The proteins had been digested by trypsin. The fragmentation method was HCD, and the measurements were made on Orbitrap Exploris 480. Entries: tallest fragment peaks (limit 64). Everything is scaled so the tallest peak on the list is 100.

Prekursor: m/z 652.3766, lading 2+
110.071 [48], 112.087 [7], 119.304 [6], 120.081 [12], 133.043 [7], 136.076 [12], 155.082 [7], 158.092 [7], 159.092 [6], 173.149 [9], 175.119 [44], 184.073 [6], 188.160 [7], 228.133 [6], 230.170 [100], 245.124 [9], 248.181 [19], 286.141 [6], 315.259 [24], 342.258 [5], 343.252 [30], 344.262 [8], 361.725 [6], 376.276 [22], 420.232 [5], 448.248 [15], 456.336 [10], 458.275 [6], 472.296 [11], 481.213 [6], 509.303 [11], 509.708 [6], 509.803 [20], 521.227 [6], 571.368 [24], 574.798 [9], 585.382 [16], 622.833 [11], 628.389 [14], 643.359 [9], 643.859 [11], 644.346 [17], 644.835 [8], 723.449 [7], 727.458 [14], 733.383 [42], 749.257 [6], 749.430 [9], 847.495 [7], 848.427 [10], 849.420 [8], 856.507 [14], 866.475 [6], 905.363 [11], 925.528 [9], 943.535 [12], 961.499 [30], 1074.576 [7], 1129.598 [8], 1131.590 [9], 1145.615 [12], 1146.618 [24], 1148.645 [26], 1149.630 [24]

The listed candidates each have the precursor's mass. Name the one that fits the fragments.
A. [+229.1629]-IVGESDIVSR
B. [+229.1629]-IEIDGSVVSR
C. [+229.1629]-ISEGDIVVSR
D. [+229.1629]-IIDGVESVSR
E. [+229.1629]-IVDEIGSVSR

It's D: [+229.1629]-IIDGVESVSR. A count of matched b and y ions gives 5 for A, 6 for B, 4 for C, 12 for D and 6 for E.

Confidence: 99%
Labelled peaks: immonium R-NH3 = 112.087; y1-NH3 = 158.092; y1 = 175.119; intact tag = 230.170; y2-NH3 = 245.124; internal-IDG = 286.141; a1 = 315.259; b1 = 343.252; y4 = 448.248; b2 = 456.336; b3 = 571.368; b4 = 628.389; precursor-H2O(2+) = 643.359; precursor-NH3(2+) = 643.859; b5 = 727.458; y7 = 733.383; y8 = 848.427; b6 = 856.507; b7-H2O = 925.528; b7 = 943.535; y9 = 961.499